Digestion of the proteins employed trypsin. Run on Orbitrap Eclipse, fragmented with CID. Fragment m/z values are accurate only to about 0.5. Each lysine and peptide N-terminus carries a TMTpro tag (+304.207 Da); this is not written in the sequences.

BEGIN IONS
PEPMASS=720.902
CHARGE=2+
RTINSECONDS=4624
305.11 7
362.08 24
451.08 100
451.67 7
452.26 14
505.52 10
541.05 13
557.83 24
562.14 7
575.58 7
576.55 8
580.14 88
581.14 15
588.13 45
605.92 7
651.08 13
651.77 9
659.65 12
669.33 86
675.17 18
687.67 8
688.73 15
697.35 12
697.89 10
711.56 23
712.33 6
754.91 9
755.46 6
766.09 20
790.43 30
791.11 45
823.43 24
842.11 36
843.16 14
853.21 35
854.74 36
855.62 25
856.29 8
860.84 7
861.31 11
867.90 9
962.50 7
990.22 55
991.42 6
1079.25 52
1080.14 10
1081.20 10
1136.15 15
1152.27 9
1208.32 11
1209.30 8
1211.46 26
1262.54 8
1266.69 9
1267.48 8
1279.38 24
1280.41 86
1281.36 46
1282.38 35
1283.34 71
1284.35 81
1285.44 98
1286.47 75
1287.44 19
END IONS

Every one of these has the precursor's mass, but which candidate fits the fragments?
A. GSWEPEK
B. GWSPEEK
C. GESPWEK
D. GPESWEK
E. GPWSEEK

D fits best. Matching b and y ions: 6 for A, 6 for B, 8 for C, 10 for D and 6 for E.

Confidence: 95%
Peak annotations: {"451.08": "y1", "580.14": "y2", "766.09": "y3", "853.21": "y4", "1079.25": "y6", "362.08": "b1", "588.13": "b3", "675.17": "b4", "861.31": "b5", "990.22": "b6", "562.14": "y2-H2O", "711.56": "prec-H2O(2+)", "581.14": "y2 M+1", "1080.14": "y6 M+1"}